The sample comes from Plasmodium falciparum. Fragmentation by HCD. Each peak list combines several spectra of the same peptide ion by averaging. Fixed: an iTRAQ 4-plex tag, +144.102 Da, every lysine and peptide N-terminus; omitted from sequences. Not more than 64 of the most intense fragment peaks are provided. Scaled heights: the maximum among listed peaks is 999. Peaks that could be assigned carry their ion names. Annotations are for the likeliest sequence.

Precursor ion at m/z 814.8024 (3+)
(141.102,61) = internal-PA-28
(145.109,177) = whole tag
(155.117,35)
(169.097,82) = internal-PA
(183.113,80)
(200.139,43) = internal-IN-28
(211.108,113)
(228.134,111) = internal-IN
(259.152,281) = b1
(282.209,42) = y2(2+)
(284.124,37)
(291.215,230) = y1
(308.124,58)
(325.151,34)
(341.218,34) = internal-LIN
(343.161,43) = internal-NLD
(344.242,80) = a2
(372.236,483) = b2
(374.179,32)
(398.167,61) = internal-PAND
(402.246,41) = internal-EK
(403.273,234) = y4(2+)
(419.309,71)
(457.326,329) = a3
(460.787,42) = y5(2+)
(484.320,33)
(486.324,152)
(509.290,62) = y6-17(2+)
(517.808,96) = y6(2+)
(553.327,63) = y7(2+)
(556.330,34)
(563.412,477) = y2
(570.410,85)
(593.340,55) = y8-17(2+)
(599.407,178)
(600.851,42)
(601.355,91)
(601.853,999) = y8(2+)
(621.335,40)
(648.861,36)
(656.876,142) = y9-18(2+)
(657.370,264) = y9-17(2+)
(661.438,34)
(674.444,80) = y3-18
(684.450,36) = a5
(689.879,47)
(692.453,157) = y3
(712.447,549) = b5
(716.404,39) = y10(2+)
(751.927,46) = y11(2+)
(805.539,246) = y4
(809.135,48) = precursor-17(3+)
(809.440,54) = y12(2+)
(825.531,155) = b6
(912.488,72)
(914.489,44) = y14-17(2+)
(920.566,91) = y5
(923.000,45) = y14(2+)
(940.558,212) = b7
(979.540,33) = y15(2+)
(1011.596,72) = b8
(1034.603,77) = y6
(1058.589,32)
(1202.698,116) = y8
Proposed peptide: NLLINLDATQPANDLEKK
Certainty: near certain
Other candidates: none close
Chemical formula: C99[13C]9H184N27[15N]3O33
Calculated mass: 2441.3855 Da
Explained intensity: 83%
Bond coverage: 16 of 17
Species: Plasmodium falciparum